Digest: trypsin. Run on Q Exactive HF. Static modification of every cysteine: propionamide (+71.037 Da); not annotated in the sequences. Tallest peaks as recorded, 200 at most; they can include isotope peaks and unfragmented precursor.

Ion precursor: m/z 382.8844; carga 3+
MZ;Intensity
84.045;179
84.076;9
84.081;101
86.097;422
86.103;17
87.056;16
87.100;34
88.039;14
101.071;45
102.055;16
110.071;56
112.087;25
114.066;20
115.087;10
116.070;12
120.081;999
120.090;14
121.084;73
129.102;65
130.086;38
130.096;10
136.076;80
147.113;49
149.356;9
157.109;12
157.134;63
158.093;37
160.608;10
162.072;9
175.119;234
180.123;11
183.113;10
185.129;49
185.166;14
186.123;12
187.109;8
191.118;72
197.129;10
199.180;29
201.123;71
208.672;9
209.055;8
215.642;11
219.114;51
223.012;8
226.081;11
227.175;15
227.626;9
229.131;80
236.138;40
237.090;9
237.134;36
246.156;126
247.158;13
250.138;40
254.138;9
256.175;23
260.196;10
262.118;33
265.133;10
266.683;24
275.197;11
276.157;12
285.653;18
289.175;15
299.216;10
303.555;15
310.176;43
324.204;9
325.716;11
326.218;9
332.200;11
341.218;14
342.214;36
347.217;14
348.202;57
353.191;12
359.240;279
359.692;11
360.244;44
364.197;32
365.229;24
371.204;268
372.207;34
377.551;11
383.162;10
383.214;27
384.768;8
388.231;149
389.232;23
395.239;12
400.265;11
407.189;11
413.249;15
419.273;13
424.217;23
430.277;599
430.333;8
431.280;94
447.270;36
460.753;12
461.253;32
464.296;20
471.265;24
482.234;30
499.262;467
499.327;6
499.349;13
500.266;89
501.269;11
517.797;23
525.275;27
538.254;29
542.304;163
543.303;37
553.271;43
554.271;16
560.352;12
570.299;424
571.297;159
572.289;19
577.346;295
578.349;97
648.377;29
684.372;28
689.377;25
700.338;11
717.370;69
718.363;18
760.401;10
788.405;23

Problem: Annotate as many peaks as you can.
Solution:
* 84.045 = Imm-Q-NH3
* 86.097 = Imm-L/I
* 87.100 = Imm-L/I isotope
* 88.039 = Imm-D
* 101.071 = Imm-Q
* 112.087 = Imm-R-NH3
* 120.081 = b2-NH3^2+
* 157.109 = y1-H2O
* 157.134 = int(AL-CO)
* 158.093 = y1-NH3
* 175.119 = y1
* 180.123 = y3^2+
* 185.129 = int(AL)
* 191.118 = int(AF-CO)
* 215.642 = y4^2+
* 219.114 = int(AF)
* 229.131 = y2-NH3
* 246.156 = y2
* 247.158 = y2 isotope
* 250.138 = b4^2+
* 256.175 = b2
* 285.653 = b5^2+
* 289.175 = y5^2+
* 342.214 = y3-NH3
* 353.191 = b3-H2O
* 359.240 = y3
* 360.244 = y3 isotope
* 371.204 = b3
* 372.207 = b3 isotope
* 413.249 = y4-NH3
* 430.277 = y4
* 431.280 = y4 isotope
* 471.265 = a4
* 482.234 = b4-NH3
* 499.262 = b4
* 500.266 = b4 isotope
* 501.269 = b4 2nd isotope
* 542.304 = a5
* 543.303 = a5 isotope
* 553.271 = b5-NH3
* 554.271 = b5-NH3 isotope
* 570.299 = b5
* 577.346 = y5
* 578.349 = y5 isotope
* 648.377 = y6
* 689.377 = a6
* 700.338 = b6-NH3
* 717.370 = b6
* 788.405 = b7

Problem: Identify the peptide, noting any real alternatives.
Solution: RVDQAFALAR (99%)
Looks chimeric with: KVHVIFNYK, 3+, precursor 383.23. Ions: y1 147.113, y2 310.176, b3 365.229, y3 424.217, b4 464.296, y5 684.372